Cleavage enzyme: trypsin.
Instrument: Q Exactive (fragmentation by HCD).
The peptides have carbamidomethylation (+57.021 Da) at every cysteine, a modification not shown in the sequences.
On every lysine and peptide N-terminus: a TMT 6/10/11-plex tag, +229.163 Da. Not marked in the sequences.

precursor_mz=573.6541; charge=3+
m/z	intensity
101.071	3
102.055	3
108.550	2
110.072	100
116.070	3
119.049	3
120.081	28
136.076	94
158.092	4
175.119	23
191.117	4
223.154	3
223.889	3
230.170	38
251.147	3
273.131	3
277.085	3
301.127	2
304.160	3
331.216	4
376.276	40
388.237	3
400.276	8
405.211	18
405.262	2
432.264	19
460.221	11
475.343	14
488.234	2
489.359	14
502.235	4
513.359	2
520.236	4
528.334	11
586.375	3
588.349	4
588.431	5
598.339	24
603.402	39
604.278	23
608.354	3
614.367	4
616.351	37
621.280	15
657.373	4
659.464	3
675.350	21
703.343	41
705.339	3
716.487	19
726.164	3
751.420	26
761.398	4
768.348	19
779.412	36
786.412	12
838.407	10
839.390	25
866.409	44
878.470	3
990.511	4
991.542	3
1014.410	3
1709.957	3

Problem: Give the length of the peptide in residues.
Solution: Residues: 11.

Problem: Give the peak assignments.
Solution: y(1) +K at 376.276, y(2) +L at 489.359, y(3) +N at 603.402, y(4) +I at 716.487, b(2) +DD at 460.221, b(4) +SG at 604.278, b(5) +V at 703.343, b(6) +Y at 866.409, b(7)^2 +H at 502.235, y(3)-NH3 at 586.375, a(5) at 675.350, a(6) at 838.407, internal YH at 301.127, imm(H) at 110.072, imm(Y) at 136.076, intact tag at 230.170

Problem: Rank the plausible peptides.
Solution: DDSGVYHINLK 0.99